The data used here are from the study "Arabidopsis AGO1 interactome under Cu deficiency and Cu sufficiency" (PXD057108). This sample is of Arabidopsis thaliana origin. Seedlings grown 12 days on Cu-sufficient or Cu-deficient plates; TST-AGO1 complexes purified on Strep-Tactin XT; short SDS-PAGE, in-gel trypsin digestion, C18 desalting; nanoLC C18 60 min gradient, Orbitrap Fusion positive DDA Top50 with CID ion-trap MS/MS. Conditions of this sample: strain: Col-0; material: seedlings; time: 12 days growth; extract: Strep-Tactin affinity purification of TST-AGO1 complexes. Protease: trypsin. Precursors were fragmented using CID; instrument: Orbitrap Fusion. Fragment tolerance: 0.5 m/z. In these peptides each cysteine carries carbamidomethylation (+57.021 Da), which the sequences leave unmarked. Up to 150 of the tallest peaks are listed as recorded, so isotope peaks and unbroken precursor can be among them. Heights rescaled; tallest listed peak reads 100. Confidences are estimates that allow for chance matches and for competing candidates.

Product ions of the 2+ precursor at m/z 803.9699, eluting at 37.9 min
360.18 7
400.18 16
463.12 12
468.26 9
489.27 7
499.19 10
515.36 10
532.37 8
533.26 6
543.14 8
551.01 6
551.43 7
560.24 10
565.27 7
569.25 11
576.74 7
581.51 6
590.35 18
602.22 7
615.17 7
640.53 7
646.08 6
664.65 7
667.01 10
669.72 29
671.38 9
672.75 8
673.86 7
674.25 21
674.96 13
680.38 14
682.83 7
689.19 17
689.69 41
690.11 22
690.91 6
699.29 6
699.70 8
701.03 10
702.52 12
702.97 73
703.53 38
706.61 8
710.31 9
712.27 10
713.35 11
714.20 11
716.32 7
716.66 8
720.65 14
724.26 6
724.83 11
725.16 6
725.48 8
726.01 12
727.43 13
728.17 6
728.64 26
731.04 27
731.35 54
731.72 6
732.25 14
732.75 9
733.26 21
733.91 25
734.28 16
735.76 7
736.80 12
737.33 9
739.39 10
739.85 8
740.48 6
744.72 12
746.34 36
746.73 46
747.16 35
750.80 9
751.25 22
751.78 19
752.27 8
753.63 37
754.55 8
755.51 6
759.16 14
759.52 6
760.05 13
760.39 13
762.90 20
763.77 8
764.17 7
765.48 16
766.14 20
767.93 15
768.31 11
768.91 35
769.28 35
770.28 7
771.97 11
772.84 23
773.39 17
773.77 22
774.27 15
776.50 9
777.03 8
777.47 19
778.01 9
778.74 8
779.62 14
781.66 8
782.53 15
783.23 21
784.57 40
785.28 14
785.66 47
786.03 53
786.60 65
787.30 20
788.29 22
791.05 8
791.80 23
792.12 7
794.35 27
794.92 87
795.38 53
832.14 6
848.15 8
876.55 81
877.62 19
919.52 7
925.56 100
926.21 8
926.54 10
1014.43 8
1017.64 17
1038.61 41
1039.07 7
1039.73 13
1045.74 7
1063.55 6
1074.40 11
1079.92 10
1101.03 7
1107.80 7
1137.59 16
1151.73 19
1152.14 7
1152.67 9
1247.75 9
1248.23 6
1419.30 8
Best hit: TTGPVLIHVVTEKGR
Probability: 0.99
Mods: none | Chemical formula: C71H123N21O21 | Mass error: +3.1 ppm | Cleavages seen: 10 of 14 | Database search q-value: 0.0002 | Residues whose order the peaks leave open: G3-V5, K13-R15
Ion assignments: y(3) (360.18), y(4) (489.27), y(5) (590.35), y(6) (689.69), y(7) (788.29), y(8) (925.56), y(9) (1038.61), y(10) (1151.73), y(13)²⁺ (702.97), y(14)²⁺ (753.63), b(6) (569.25), b(10) (1017.64), b(12) (1247.75), y(6)-H2O (671.38), b(6)-H2O (551.43), p-H2O²⁺ (794.92)